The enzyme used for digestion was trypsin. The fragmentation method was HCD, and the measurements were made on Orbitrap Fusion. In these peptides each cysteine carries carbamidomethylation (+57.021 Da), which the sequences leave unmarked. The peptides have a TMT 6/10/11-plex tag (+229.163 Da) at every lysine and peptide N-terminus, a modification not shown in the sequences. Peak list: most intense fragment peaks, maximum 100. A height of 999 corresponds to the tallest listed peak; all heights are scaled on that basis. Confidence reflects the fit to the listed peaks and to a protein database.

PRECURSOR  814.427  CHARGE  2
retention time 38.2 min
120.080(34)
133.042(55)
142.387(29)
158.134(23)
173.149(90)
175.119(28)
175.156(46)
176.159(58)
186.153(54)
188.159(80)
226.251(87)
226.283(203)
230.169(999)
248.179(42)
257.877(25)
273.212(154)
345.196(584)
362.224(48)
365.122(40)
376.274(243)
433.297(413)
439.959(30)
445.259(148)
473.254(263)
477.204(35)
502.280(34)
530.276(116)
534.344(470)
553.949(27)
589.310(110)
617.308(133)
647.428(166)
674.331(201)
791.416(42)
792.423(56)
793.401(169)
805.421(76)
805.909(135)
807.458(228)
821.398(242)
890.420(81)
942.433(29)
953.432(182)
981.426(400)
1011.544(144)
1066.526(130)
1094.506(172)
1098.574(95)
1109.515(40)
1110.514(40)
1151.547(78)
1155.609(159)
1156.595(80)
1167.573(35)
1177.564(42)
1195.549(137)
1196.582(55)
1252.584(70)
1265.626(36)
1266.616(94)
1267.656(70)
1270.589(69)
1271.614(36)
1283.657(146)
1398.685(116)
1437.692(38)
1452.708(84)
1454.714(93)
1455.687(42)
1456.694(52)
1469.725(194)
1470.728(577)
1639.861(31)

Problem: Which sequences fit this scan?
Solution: DQGSGFCITGK (almost certain)

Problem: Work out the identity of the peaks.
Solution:
y1: 376.274
y2: 433.297
y3: 534.344
y4: 647.428
y5: 807.458
y7: 1011.544
y8: 1098.574
y9: 1155.609
y10: 1283.657
b1: 345.196
b2: 473.254
b3: 530.276
b4: 617.308
b5: 674.331
b6: 821.398
b7: 981.426
b8: 1094.506
b9: 1195.549
b10: 1252.584
a2: 445.259
a3: 502.280
a4: 589.310
a6: 793.401
a7: 953.432
p-18^2: 805.421
p-17^2: 805.909
immonium F: 120.080
immonium C(cam): 133.042
tag ion: 230.169

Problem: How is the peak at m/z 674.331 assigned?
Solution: The m/z 674.331 peak is b5, meaning the first 5 residues (DQGSG), charge 1+.

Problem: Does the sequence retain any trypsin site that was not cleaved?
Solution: No, none.